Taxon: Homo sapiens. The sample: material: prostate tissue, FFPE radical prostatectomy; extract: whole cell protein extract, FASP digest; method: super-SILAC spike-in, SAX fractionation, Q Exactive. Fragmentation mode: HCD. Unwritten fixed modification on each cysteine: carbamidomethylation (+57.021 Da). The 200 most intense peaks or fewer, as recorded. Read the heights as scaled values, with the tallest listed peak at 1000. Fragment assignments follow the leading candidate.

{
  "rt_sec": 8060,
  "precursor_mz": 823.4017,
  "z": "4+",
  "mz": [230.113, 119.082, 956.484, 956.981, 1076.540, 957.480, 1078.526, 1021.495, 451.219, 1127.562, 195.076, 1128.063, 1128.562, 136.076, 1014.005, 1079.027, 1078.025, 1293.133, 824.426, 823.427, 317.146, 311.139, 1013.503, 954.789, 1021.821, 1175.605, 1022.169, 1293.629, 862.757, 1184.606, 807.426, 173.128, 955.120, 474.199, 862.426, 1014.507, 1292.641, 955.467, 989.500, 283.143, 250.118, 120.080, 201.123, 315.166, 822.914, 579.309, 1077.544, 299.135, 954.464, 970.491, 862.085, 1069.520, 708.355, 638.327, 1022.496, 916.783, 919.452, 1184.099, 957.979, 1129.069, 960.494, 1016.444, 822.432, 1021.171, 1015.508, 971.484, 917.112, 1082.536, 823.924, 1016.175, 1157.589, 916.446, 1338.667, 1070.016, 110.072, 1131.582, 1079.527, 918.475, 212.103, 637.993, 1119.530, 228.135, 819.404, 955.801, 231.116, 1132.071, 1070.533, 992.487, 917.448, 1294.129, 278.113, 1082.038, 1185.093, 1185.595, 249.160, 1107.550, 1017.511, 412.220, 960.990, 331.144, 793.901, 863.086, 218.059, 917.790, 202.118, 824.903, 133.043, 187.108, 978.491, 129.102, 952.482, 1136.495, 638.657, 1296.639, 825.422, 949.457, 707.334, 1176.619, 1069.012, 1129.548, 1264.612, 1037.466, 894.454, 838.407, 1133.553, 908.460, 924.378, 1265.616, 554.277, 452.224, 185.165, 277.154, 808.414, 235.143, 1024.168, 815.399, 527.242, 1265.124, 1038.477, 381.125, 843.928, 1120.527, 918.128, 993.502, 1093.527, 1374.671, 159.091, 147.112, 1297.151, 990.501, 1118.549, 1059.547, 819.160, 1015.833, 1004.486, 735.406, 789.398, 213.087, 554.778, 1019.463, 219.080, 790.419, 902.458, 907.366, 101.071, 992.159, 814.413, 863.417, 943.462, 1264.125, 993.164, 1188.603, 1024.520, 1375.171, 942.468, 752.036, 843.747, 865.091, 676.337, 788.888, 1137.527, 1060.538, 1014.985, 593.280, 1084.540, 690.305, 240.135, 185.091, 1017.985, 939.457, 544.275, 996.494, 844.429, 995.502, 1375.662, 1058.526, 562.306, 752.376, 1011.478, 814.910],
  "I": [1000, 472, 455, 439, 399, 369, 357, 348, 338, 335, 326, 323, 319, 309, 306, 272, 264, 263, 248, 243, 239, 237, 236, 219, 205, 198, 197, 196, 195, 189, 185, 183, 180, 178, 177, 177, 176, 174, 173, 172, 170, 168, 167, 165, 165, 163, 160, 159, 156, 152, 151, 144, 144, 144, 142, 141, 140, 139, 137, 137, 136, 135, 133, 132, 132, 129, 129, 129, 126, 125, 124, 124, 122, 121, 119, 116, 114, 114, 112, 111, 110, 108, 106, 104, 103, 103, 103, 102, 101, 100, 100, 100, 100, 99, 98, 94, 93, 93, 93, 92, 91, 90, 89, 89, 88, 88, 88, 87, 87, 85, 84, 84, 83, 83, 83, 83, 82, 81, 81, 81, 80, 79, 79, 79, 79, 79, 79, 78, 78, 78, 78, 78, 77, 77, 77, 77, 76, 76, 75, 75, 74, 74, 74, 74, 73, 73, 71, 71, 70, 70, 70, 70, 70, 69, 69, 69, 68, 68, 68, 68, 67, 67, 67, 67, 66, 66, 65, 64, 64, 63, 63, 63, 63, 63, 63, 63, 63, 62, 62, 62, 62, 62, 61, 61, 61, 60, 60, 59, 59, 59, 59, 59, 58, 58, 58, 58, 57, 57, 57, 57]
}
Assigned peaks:
101.071	Imm-Q
110.072	Imm-H
120.080	Imm-F
133.043	Imm-C(cam)
136.076	Imm-Y
173.128	int(SL-CO)
185.091	int(PS)
201.123	int(SL)
202.118	a2
212.103	b2-H2O
213.087	b2-NH3
218.059	int(GC)
228.135	int(LN)
230.113	b2
231.116	b2+i
250.118	int(NY-CO)
278.113	int(NY)
299.135	b3-H2O
315.166	int(SLN)
317.146	b3
331.144	int(GCI)
381.125	int(YGC)
412.220	b4-H2O
451.219	y4
452.224	y4+i
527.242	b5-NH3
544.275	b5
554.277	y9^2
554.778	y9^2+i
579.309	y5
637.993	y16^3
638.327	y16^3+i
638.657	y16^3+2i
690.305	b6-NH3
707.334	b6
708.355	y6
752.036	y19^3
752.376	y19^3+i
807.426	y7
843.928	y14^2
844.429	y14^2+i
862.085	y22^3
862.426	y22^3+i
862.757	y22^3+2i
863.086	y22^3+3i
907.366	b8-NH3
916.446	y23^3
916.783	y23^3+i
917.112	y23^3+2i
917.448	y23^3+3i
924.378	b8
952.482	y8-H2O
954.464	y24^3
956.484	y16^2
956.981	y16^2+i
957.480	y16^2+2i
957.979	y16^2+3i
970.491	y8
992.159	y25^3
992.487	y25^3+i
1004.486	y17-H2O^2
1013.503	y17^2
1014.005	y17^2+i
1014.507	y17^2+2i
1019.463	b9-H2O
1021.171	y26^3
1037.466	b9
1038.477	b9+i
1069.012	y18-H2O^2
1069.520	y18-NH3^2
1070.016	y18-NH3^2+i
1078.025	y18^2
1078.526	y18^2+i
1079.027	y18^2+2i
1079.527	y18^2+3i
1107.550	y9
1119.530	b10-NH3
1120.527	b10-NH3+i
1127.562	y19^2
1128.063	y19^2+i
1128.562	y19^2+2i
1129.069	y19^2+3i
1175.605	y20-NH3^2
1184.099	y20^2
1184.606	y20^2+i
1264.125	y21^2
1292.641	y22^2
1293.133	y22^2+i
1293.629	y22^2+2i
1294.129	y22^2+3i
Best match: TQSLNYGCIVENPQTHEVLHYVEKPSTF
Confidence: high, 99%
PTMs: only the fixed ones; Chemical formula: C146H220N38O47S; Mass error: +1.9 ppm; Explained intensity: 55%; Backbone bonds with an ion: 18 of 27; Protein's organism: Homo sapiens; Measured neutral mass: 3289.578 Da; Residues whose order the peaks leave open: T1-Q2, P13-Q14, T15-L19, P25-F28